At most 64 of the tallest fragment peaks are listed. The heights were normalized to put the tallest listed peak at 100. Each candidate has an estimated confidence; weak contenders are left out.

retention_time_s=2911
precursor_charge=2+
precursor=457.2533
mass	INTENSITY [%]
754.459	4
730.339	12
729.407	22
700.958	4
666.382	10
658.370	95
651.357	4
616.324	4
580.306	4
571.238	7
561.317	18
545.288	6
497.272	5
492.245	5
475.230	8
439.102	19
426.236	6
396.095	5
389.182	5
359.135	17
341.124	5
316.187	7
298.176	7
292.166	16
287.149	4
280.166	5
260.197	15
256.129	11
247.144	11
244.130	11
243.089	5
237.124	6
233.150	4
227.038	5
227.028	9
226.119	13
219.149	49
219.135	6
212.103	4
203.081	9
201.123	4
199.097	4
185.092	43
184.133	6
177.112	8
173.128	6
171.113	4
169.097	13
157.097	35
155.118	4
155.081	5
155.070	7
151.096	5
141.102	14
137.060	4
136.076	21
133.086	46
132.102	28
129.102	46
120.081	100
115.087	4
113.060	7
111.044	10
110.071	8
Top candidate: SPALQTPSL
ID confidence: 0.70
Could also be: APSIQTPSL (0.25)
Different peptides fit this precursor.
Annotated peaks, assuming the first: b2 185.09; a2 157.10; y1 132.10; y7 729.41; b3 256.13; y3 316.19; y3-H2O 298.18; y5 545.29; y2 219.14; b5 497.27; y2-H2O 201.12; b6-H2O 580.31

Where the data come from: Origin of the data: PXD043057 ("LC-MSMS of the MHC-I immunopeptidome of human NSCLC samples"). Sample: Homo sapiens. Conditions of this sample: material: lung tumor tissue; clinical group: non-small cell lung carcinoma; extract: MHC class I immunoprecipitation (W6/32), eluted peptides. The peptides went into the measurement without being digested by a protease. Spectra from orbitrap.